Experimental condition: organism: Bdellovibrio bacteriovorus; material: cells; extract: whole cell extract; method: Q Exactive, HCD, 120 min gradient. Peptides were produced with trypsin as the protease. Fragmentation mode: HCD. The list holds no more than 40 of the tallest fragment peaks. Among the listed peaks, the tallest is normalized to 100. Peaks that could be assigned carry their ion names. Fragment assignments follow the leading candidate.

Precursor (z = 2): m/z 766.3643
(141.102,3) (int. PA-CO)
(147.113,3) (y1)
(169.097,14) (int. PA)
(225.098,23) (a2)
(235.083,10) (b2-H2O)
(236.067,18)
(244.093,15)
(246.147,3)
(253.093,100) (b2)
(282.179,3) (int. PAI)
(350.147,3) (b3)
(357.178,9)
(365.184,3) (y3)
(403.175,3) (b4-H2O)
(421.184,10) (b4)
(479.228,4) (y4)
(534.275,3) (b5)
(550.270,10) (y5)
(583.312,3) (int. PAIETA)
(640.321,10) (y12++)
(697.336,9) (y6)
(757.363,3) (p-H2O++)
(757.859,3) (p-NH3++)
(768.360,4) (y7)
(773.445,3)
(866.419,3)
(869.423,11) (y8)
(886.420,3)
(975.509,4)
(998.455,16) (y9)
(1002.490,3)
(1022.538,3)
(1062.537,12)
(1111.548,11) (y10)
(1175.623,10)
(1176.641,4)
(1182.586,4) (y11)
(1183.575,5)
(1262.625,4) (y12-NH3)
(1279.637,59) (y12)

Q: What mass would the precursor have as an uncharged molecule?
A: 1530.714 Da, found by subtracting 1.00728 from the m/z and multiplying the difference by 2.

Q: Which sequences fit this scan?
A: {"DHPAIETAFANSMK": 0.99}